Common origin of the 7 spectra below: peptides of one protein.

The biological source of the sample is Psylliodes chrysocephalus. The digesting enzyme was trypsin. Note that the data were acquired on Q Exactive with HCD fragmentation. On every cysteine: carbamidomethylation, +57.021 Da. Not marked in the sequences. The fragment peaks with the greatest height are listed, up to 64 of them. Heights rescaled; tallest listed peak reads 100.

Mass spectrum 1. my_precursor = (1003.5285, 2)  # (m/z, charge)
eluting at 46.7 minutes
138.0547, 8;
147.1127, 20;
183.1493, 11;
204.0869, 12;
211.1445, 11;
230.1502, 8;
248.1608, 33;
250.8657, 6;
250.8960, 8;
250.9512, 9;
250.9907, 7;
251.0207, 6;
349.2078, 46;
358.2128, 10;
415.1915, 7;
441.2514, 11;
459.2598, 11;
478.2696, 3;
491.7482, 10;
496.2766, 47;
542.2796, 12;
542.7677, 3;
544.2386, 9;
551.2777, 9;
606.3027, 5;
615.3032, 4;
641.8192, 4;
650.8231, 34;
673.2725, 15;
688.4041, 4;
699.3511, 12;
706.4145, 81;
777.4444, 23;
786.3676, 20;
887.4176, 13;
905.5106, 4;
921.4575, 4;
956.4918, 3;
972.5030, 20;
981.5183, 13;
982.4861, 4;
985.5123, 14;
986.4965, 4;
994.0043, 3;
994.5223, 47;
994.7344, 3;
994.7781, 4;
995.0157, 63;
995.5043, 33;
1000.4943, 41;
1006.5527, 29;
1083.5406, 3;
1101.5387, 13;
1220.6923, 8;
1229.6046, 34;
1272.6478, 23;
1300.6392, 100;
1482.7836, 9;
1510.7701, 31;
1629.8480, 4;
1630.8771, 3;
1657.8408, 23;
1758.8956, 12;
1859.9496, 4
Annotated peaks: 147.1127 [y1], 248.1608 [y2], 349.2078 [y3], 496.2766 [y4], 706.4145 [y6], 777.4444 [y7], 905.5106 [y8], 1006.5527 [y9], 1220.6923 [y11], 415.1915 [b3], 544.2386 [b4], 673.2725 [b5], 786.3676 [b6], 887.4176 [b7], 1000.4943 [b8], 1101.5387 [b9], 551.2777 [b9^2+], 1229.6046 [b10], 615.3032 [b10^2+], 1300.6392 [b11], 650.8231 [b11^2+], 699.3511 [b12^2+], 1510.7701 [b13], 1657.8408 [b14], 1758.8956 [b15], 1859.9496 [b16], 230.1502 [y2-H2O], 478.2696 [y4-H2O], 688.4041 [y6-H2O], 982.4861 [b8-H2O], 491.7482 [b8-H2O^2+], 1083.5406 [b9-H2O], 542.7677 [b9-NH3^2+], 606.3027 [b10-H2O^2+], 641.8192 [b11-H2O^2+], 921.4575 [b16-H2O^2+], 972.5030 [a8], 1272.6478 [a11], 1482.7836 [a13], 1629.8480 [a14], 994.5223 [precursor-H2O^2+], 995.0157 [precursor-NH3^2+], 183.1493 [int. PI-CO], 211.1445 [int. PI], 358.2128 [int. PIF], 459.2598 [int. PIFT]
Peptide: REEEEITITQAPIFTTK
Match probability: 99%
Not ruled out: none found

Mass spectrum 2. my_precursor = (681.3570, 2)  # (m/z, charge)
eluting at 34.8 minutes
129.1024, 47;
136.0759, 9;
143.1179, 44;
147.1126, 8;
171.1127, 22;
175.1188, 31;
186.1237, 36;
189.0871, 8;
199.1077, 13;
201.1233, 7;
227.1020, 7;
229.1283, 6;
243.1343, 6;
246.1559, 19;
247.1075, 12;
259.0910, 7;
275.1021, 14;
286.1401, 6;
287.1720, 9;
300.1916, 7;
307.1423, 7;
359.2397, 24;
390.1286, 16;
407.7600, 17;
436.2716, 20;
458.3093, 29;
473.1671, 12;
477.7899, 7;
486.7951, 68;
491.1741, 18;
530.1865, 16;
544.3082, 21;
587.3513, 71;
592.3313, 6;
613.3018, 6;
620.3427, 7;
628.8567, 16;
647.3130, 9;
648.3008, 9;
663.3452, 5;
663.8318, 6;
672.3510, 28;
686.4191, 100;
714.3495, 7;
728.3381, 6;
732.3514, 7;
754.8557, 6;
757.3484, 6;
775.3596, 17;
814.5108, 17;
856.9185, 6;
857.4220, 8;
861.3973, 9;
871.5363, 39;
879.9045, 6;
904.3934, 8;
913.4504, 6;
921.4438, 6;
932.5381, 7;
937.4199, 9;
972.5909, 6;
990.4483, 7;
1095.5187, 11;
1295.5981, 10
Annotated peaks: 175.1188 [y1], 246.1559 [y2], 359.2397 [y3], 458.3093 [y4], 587.3513 [y5], 686.4191 [y6], 814.5108 [y7], 407.7600 [y7^2+], 871.5363 [y8], 436.2716 [y8^2+], 972.5909 [y9], 486.7951 [y9^2+], 544.3082 [y10^2+], 275.1021 [b2], 390.1286 [b3], 491.1741 [b4], 775.3596 [b7], 229.1283 [y2-NH3], 477.7899 [y9-H2O^2+], 473.1671 [b4-H2O], 530.1865 [b5-H2O], 757.3484 [b7-H2O], 247.1075 [a2], 672.3510 [precursor-H2O^2+], 186.1237 [int. GK], 287.1720 [int. TGK], 136.0759 [imm(Y)]
Peptide: [Gln->pyro-Glu]-QYDTGKVEVIAR
Match probability: 99%
Not ruled out: none found

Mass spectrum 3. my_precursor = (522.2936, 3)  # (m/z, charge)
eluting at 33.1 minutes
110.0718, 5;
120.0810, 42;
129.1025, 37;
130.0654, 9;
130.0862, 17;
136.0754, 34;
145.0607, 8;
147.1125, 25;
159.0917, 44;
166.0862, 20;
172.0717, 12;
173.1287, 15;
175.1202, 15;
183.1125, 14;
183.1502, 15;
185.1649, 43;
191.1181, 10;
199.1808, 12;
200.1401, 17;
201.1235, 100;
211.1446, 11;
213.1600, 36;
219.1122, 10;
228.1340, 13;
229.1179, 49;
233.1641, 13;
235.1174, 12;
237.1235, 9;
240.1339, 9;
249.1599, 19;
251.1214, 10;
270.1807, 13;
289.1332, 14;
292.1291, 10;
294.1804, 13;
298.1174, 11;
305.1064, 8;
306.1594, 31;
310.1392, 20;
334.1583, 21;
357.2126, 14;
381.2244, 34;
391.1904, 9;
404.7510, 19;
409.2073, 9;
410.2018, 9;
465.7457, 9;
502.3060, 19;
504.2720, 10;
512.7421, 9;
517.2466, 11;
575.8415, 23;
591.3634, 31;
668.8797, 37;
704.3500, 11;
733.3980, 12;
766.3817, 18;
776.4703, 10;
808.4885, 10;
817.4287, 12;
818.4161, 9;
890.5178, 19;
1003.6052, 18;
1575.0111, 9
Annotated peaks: 147.1125 [y1], 381.2244 [y3], 191.1181 [y3^2+], 591.3634 [y5], 776.4703 [y7], 890.5178 [y8], 1003.6052 [y9], 502.3060 [y9^2+], 575.8415 [y10^2+], 668.8797 [y11^2+], 733.3980 [y12^2+], 229.1179 [b2], 129.1025 [y1-H2O], 130.0862 [y1-NH3], 201.1235 [a2], 172.0717 [int. NG], 183.1502 [int. PL-CO], 200.1401 [int. LN-CO], 211.1446 [int. PL], 228.1340 [int. LN], 235.1174 [int. PH], 110.0718 [imm(H)], 120.0810 [imm(F)], 159.0917 [imm(W)]
Peptide: VEWFLNGKPLPHK
Match probability: 99%
Not ruled out: none found

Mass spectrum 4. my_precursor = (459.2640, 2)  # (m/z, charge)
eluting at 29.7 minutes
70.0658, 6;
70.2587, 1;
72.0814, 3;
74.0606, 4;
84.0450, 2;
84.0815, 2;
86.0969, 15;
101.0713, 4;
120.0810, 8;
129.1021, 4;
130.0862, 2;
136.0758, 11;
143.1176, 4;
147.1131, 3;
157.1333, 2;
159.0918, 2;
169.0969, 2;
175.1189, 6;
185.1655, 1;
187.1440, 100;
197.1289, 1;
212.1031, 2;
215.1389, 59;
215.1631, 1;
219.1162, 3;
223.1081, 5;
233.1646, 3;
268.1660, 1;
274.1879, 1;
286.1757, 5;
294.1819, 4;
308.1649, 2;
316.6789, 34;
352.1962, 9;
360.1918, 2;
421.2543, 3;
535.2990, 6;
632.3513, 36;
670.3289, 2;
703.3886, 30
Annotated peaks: 175.1189 [y1], 274.1879 [y2], 421.2543 [y3], 535.2990 [y4], 632.3513 [y5], 316.6789 [y5^2+], 703.3886 [y6], 352.1962 [y6^2+], 215.1389 [b2], 286.1757 [b3], 308.1649 [y5-NH3^2+], 197.1289 [b2-H2O], 268.1660 [b3-H2O], 74.0606 [a1], 187.1440 [a2], 169.0969 [int. AP], 212.1031 [int. PN], 70.0658 [imm(P)], 72.0814 [imm(V)], 86.0969 [imm(L/I)], 120.0810 [imm(F)]
Peptide: TLAPNFVR
Match probability: 99%
Not ruled out: none found

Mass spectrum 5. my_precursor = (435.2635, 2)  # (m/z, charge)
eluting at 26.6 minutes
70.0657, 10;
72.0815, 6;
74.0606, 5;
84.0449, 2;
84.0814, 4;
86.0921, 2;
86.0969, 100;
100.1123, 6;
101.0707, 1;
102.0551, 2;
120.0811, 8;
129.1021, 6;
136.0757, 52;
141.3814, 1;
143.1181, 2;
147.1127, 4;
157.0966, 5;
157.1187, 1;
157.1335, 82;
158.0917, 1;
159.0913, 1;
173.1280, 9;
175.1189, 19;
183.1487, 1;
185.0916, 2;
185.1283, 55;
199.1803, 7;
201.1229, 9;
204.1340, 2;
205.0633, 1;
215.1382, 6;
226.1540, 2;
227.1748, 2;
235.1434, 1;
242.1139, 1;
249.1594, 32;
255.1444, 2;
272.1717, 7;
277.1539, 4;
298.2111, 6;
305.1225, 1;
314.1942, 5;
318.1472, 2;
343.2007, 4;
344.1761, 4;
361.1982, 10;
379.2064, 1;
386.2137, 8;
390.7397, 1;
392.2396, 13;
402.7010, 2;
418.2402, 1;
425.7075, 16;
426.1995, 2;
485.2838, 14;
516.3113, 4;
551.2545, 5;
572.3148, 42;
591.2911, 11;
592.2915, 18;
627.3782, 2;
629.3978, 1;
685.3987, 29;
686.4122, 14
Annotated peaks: 175.1189 [y1], 272.1717 [y2], 386.2137 [y3], 485.2838 [y4], 572.3148 [y5], 685.3987 [y6], 343.2007 [y6^2+], 185.1283 [b2], 298.2111 [b3], 158.0917 [y1-NH3], 255.1444 [y2-NH3], 390.7397 [y7-H2O^2+], 157.1335 [a2], 173.1280 [int. LS-CO], 199.1803 [int. LL-CO], 201.1229 [int. LS], 227.1748 [int. LL], 70.0657 [imm(P)], 72.0815 [imm(V)], 86.0969 [imm(L/I)]
Peptide: ALLSVNPR
Match probability: 99%
Not ruled out: none found

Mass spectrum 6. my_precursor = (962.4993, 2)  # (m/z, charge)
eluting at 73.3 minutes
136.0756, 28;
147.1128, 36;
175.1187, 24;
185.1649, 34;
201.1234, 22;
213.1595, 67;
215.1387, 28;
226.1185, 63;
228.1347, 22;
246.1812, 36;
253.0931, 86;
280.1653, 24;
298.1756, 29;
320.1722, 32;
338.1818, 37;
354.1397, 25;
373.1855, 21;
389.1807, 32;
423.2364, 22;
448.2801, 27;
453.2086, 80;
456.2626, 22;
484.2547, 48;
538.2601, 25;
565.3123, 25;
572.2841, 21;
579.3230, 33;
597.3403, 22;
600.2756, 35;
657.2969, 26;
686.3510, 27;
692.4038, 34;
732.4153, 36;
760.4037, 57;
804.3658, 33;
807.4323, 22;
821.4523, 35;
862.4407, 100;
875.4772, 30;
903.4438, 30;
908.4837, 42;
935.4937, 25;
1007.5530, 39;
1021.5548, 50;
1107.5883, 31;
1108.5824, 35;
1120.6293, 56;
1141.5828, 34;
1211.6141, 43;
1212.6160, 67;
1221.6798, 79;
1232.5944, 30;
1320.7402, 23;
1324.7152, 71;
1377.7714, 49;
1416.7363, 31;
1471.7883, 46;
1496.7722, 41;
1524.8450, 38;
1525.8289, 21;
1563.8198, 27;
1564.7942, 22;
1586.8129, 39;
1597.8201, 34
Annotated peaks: 147.1128 [y1], 448.2801 [y4], 579.3230 [y5], 692.4038 [y6], 807.4323 [y7], 1021.5548 [y9], 1120.6293 [y10], 1324.7152 [y12], 1471.7883 [y13], 1586.8129 [y14], 862.4407 [y15^2+], 201.1234 [b2], 338.1818 [b3], 453.2086 [b4], 600.2756 [b5], 657.2969 [b6], 804.3658 [b7], 903.4438 [b8], 1232.5944 [b11], 320.1722 [b3-H2O], 572.2841 [a5], 354.1397 [int. THD]
Peptide: VTHDFGFVTLDIMSTIK
Match probability: 99%
Not ruled out: none found

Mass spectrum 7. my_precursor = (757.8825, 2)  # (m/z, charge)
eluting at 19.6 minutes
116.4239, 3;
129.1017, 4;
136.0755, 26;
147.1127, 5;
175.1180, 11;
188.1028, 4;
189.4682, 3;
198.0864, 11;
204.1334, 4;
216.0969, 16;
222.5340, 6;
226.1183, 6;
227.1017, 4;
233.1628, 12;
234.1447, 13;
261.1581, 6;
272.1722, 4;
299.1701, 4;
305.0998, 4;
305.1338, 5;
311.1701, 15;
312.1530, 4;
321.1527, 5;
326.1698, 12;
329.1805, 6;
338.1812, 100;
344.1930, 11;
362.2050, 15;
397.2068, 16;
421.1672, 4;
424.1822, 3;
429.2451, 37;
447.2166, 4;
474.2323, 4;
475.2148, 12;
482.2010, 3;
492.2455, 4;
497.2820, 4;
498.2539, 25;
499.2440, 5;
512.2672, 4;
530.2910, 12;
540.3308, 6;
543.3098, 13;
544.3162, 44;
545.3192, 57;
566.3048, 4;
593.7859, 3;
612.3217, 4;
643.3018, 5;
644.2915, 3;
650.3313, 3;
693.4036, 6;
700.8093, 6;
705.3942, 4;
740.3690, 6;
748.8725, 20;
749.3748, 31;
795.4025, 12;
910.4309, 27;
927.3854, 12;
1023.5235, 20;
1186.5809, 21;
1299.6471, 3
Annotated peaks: 147.1127 [y1], 204.1334 [y2], 429.2451 [y4], 566.3048 [y5], 795.4025 [y7], 910.4309 [y8], 1023.5235 [y9], 512.2672 [y9^2+], 1186.5809 [y10], 593.7859 [y10^2+], 1299.6471 [y11], 650.3313 [y11^2+], 216.0969 [b2], 329.1805 [b3], 492.2455 [b4], 129.1017 [y1-H2O], 447.2166 [y8-NH3^2+], 198.0864 [b2-H2O], 311.1701 [b3-H2O], 312.1530 [b3-NH3], 474.2323 [b4-H2O], 475.2148 [b4-NH3], 188.1028 [a2], 748.8725 [precursor-H2O^2+], 749.3748 [precursor-NH3^2+], 482.2010 [int. DTQH], 136.0755 [imm(Y)]
Peptide: QSIYLDTQHPQGK
Match probability: 99%
Not ruled out: none found

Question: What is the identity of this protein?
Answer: Titin (PSYICH_LOCUS13344, A0A9P0D1M7).